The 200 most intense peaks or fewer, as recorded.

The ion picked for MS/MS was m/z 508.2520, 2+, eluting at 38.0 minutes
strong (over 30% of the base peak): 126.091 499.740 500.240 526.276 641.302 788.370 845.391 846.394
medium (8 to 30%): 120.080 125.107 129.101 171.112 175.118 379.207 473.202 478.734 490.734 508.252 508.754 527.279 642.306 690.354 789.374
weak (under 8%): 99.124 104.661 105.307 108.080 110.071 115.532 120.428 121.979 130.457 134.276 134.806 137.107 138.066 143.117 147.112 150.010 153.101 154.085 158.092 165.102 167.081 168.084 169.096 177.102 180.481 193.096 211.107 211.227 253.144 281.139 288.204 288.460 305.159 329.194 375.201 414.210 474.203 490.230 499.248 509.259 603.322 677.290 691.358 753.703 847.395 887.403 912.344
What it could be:
  (ac)-KGFDFGFR 90%
Error: -2.8 ppm
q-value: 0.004
Protein match: TonB-dependent receptor (Fjoh_3901, A5FD15)
Location: 585-592
Peak labels: [(120.08, "Imm-F"), (143.12, "a1"), (158.09, "y1-NH3"), (171.11, "b1"), (175.12, "y1"), (211.11, "b2-NH3"), (305.16, "y2-NH3"), (375.20, "b3"), (379.21, "y3"), (473.20, "b4-NH3"), (474.20, "b4-NH3 M+1"), (490.23, "b4"), (499.25, "p-H2O++"), (499.74, "p-NH3++"), (500.24, "p-NH3++ M+1"), (508.25, "p++"), (508.75, "p++ M+1"), (509.26, "p++ M+2"), (526.28, "y4"), (527.28, "y4 M+1"), (641.30, "y5"), (642.31, "y5 M+1"), (677.29, "b6-NH3"), (788.37, "y6"), (789.37, "y6 M+1"), (845.39, "y7"), (846.39, "y7 M+1"), (847.40, "y7 M+2")]

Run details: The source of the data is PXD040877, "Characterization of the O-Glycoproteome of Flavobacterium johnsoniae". Derived from Flavobacterium johnsoniae UW101. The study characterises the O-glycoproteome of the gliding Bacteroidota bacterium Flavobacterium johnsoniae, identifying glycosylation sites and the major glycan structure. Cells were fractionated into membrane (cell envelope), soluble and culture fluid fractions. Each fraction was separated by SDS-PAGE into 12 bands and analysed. Sample details: strain: UW101; extract: SDS-PAGE gel bands, trypsin digest. Enzyme used for proteolysis: trypsin. Recorded on Orbitrap Fusion Lumos.